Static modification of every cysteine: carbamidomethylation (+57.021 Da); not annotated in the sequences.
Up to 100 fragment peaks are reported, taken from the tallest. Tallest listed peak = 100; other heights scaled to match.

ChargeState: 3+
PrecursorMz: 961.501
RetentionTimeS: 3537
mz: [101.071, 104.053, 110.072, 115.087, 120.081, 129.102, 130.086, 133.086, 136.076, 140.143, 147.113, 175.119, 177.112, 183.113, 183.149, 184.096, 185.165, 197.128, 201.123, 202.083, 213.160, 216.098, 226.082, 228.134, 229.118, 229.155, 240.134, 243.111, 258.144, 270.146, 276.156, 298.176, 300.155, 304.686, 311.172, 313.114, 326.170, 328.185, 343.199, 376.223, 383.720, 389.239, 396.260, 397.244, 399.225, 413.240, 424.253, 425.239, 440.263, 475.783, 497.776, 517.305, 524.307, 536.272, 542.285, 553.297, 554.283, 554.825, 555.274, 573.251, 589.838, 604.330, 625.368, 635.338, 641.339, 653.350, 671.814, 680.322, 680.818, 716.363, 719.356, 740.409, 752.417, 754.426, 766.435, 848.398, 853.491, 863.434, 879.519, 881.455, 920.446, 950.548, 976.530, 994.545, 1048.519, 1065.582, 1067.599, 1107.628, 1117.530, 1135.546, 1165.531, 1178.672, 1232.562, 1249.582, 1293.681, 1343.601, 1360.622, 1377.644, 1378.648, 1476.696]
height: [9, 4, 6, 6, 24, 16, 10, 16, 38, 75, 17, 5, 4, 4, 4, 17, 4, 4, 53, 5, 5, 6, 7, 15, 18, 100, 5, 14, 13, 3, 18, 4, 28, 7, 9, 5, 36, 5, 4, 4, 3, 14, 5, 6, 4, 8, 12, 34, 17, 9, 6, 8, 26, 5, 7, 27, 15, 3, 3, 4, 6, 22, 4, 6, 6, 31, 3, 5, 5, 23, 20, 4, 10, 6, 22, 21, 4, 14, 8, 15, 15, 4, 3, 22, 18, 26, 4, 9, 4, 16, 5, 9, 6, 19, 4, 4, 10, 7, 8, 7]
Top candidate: DLPK(+100.02)VVELLADIVQNSSLEDSQIEK - 0.99
Modifications: succinylation on K4
Elemental formula: C125H208N30O47
Share of listed intensity explained: 50%
Bond coverage: 20 of 24
From protein: Cytochrome b-c1 complex subunit 1, mitochondrial (Uqcrc1, Q9CZ13)
Order not fixed by the main ion series: D1-L2, I12-V13, S17-L18, S21-Q22
Annotated peaks:
- 101.071: immonium Q
- 129.102: y1-H2O
- 130.086: y1-NH3
- 147.113: y1
- 201.123: a2
- 229.118: b2
- 258.144: y2-H2O
- 276.156: y2
- 298.176: a3
- 300.155: int(LAD)
- 326.170: b3
- 328.185: int(VVE)
- 389.239: y3
- 399.225: int(ADIV)
- 413.240: int(LLAD)
- 425.239: int(PK(+100.02)V)
- 497.776: b8++
- 524.307: int(PK(+100.02)VV)
- 536.272: b4-H2O
- 554.283: b4
- 589.838: b10++
- 604.330: y5
- 635.338: b5-H2O
- 653.350: b5
- 680.322: y12-H2O++
- 680.818: y12-NH3++
- 719.356: y6
- 752.417: b6
- 766.435: int(PK(+100.02)VVEL)
- 848.398: y7
- 881.455: b7
- 976.530: b8-H2O
- 994.545: b8
- 1048.519: y9
- 1107.628: b9
- 1117.530: y10-H2O
- 1135.546: y10
- 1178.672: b10
- 1232.562: y11-NH3
- 1249.582: y11
- 1293.681: b11
- 1360.622: y12-NH3
- 1377.644: y12
- 1378.648: y12 13C

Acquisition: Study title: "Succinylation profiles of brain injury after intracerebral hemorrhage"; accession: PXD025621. The biological material was derived from Mus musculus. The study asks how lysine succinylation of brain proteins changes after intracerebral hemorrhage in mice. Hemorrhage was induced by collagenase injection into the left striatum, with saline-injected sham controls. Brain tissue was taken 3 days later for label-free quantitative succinylproteomics, with three biological replicates per group. Sample conditions: strain: C57BL/6; material: brain tissue; treatment: sham (saline injection); time: 3 days after surgery; extract: succinyllysine-enriched peptides. Proteins were digested with trypsin. Mass spectrometer: Q Exactive HF. Fragmentation method: HCD.